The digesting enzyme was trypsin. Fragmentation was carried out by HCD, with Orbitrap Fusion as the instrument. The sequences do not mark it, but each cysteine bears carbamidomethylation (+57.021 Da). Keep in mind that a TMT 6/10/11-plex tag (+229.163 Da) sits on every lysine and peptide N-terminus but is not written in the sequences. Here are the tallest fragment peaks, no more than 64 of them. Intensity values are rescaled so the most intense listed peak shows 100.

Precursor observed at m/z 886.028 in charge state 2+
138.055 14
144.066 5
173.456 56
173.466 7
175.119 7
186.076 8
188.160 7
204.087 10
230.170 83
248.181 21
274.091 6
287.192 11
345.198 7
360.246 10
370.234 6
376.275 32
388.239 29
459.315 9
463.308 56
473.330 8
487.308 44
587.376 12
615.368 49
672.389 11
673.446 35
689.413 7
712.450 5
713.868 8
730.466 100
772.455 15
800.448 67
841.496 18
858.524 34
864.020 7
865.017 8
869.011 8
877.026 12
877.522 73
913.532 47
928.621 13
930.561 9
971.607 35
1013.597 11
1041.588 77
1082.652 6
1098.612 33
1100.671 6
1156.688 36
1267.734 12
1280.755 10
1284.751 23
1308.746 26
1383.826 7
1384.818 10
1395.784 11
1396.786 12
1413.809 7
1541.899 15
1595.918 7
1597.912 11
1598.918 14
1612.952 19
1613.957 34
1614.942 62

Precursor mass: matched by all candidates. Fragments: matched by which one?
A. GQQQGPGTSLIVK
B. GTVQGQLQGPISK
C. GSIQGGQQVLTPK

The answer is GTVQGQLQGPISK, option B. Count the b and y ions that match: 4 for A, 20 for B and 9 for C.

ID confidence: 0.99
What each peak is: 730.466 -> y5, 230.170 -> tag ion, 1041.588 -> b8, 877.522 -> parent-NH3++, 800.448 -> b6, 463.308 -> y2, 615.368 -> b4, 913.532 -> b7, 487.308 -> b3, 1156.688 -> y9, 673.446 -> y4, 971.607 -> y7, 858.524 -> y6, 1098.612 -> b9, 376.275 -> y1, 388.239 -> b2, 1308.746 -> b11, 1284.751 -> y10, 841.496 -> y6-NH3, 772.455 -> a6, 587.376 -> a4, 1396.786 -> b12 isotope, 877.026 -> parent-H2O++, 287.192 -> b1, 1013.597 -> a8, 1395.784 -> b12, 672.389 -> b5, 1280.755 -> a11, 360.246 -> a2, 1384.818 -> y11 isotope, 459.315 -> a3, 1383.826 -> y11, 1082.652 -> y8-NH3, 712.450 -> y5-H2O